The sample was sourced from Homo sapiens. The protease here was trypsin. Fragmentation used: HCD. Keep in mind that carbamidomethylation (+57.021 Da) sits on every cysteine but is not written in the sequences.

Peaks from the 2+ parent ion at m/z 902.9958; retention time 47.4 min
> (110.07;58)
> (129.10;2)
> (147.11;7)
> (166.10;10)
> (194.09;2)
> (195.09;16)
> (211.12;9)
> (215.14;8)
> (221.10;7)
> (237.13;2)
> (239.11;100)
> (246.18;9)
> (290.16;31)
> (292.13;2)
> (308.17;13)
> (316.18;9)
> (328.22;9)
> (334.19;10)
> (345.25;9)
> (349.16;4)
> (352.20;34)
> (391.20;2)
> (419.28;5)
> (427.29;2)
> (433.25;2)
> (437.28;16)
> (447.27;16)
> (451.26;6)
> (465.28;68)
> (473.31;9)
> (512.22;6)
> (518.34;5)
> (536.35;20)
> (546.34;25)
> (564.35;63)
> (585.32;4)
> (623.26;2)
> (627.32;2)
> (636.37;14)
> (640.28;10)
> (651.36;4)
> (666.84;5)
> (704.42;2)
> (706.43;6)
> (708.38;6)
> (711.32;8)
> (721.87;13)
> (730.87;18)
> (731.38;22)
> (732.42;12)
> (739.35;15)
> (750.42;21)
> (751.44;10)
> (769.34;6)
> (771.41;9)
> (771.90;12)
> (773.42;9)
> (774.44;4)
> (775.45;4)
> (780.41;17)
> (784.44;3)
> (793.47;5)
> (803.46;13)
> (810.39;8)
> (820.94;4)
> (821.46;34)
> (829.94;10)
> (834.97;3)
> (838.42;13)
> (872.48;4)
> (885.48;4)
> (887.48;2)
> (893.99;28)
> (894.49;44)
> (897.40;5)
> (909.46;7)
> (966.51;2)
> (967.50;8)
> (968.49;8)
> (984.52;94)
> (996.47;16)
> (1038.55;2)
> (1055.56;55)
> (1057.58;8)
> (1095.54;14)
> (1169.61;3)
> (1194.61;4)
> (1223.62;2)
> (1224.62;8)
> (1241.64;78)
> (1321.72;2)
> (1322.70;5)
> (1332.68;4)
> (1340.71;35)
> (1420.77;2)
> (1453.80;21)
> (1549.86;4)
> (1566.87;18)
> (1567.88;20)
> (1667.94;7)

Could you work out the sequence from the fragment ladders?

The precursor sits at m/z 902.9958 with charge 2+, so the neutral mass is 1803.977 Da.

Reading from the C-terminal end, the y series starts at water plus a proton (19.018):
y1 147.11: +128.09 = K
y2 246.18: +99.07 = V
y3 345.25: +99.07 = V
y4 473.31: +128.06 = Q
y5 636.37: +163.06 = Y
y6 773.42: +137.05 = H
y7 887.48: +114.06 = N
y8 984.52: +97.04 = P
y9 1055.56: +71.04 = A
y10 1241.64: +186.08 = W
y11 1340.71: +99.07 = V
y12 1453.80: +113.09 = L/I
y13 1566.87: +113.07 = L/I
y14 1667.94: +101.07 = T
Gap from the last y ion to MH+: 137.04 = H

b ladder from the N-terminus, baseline proton = 1.007:
b2 239.11: +238.10 = possibly H + T (order not shown)
b3 352.20: +113.09 = L/I
b4 465.28: +113.08 = L/I
b5 564.35: +99.07 = V
b6 750.42: +186.07 = W
b7 821.46: +71.04 = A
b? 1169.61: +348.15 = an unresolved gap
b? 1332.68: +163.07 = Y

The matching sequence is HTLLVWAPNHYQVVK, which has a calculated mass of 1803.978 Da. The mass differences alone cannot distinguish L from I.

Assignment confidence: 99%
Matched peaks: 147.11 y1; 246.18 y2; 345.25 y3; 473.31 y4; 636.37 y5; 773.42 y6; 887.48 y7; 984.52 y8; 1055.56 y9; 1241.64 y10; 1340.71 y11; 1453.80 y12; 1566.87 y13; 1667.94 y14; 239.11 b2; 352.20 b3; 465.28 b4; 564.35 b5; 750.42 b6; 821.46 b7; 1169.61 b10; 585.32 b10^2; 1332.68 b11; 666.84 b11^2; 730.87 b12^2; 780.41 b13^2; 829.94 b14^2; 129.10 y1-H2O; 328.22 y3-NH3; 967.50 y8-NH3; 1224.62 y10-NH3; 1549.86 y13-NH3; 221.10 b2-H2O; 334.19 b3-H2O; 447.27 b4-H2O; 546.34 b5-H2O; 732.42 b6-H2O; 803.46 b7-H2O; 721.87 b12-H2O^2; 771.41 b13-H2O^2; 771.90 b13-NH3^2; 820.94 b14-H2O^2; 211.12 a2; 437.28 a4; 536.35 a5; 793.47 a7; 893.99 parent-H2O^2; 215.14 int(TL); 292.13 int(YQ); 349.16 int(PNH); 391.20 int(YQV); 427.29 int(TLLV); 512.22 int(PNHY); 640.28 int(PNHYQ); 739.35 int(PNHYQV); 110.07 H immonium; 731.38 b12^2+i; 894.49 parent-H2O^2+i; 1567.88 y13+i